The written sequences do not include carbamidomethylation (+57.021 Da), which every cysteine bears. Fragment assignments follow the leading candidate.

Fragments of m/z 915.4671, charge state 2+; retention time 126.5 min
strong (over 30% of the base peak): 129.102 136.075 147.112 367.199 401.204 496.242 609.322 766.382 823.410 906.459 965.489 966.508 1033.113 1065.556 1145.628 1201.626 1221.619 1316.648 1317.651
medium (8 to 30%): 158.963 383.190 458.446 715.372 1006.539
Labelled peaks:
147.11 → y1+
367.20 → y3+
496.24 → y4+
609.32 → y5+
965.49 → y8+
1201.63 → y10+
1316.65 → y11+
715.37 → y12++
823.41 → y14++
401.20 → b4+
766.38 → b7+
1221.62 → b11+
129.10 → y1-H2O+
383.19 → b4-H2O+
906.46 → parent-H2O++
136.08 → immonium Y
1317.65 → y11+ iso1
Best candidate: LASELDHVQEVLEGYK (0.85)
Precursor mass error: -0.6 ppm
Backbone bonds with an ion: 10 of 15

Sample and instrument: The sample was sourced from Homo sapiens. The digesting enzyme was trypsin. Setup: Q Exactive, HCD.